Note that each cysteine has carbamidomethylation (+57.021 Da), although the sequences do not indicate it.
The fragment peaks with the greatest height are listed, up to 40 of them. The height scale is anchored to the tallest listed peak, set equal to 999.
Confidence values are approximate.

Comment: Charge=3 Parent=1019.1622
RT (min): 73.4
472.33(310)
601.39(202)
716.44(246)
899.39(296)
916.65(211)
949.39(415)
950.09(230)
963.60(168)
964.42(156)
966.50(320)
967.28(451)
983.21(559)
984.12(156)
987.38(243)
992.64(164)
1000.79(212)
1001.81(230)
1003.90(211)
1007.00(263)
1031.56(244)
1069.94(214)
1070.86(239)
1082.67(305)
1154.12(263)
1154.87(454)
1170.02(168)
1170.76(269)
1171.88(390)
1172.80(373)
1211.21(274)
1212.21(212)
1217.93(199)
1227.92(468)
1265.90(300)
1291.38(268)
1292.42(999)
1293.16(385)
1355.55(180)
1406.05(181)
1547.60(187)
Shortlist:
#1 KYPNKYESVIATLCENLDSLDEPEAR at M+1 (moderate)
#2 KYPN[Deamidated]KYESVIATLCENLDSLDEPEAR (very weak)
From protein: AP-1 complex subunit beta-1 (Ap1b1, O35643); Protein positions: 420-445; Species: Mus musculus
Fragment annotation, assuming the first:
472.33,y4
601.39,y5
716.44,y6
916.65,y8
1031.56,y9
1547.60,y13
1069.94,b18²⁺
1170.02,b20²⁺
1227.92,b21²⁺
1292.42,b22²⁺
992.64,b8-H2O
899.39,b15²⁺ or y8-NH3

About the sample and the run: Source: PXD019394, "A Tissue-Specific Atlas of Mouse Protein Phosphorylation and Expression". Species: Mus musculus. Experimental condition: run type: fraction series; material: brain; extract: whole proteome, in-gel tryptic digest; fraction: 5. Protease: trypsin. Fragment spectra were generated by CID and measured on LTQ Orbitrap. Fragment masses are of low resolution, good to about 0.5 m/z.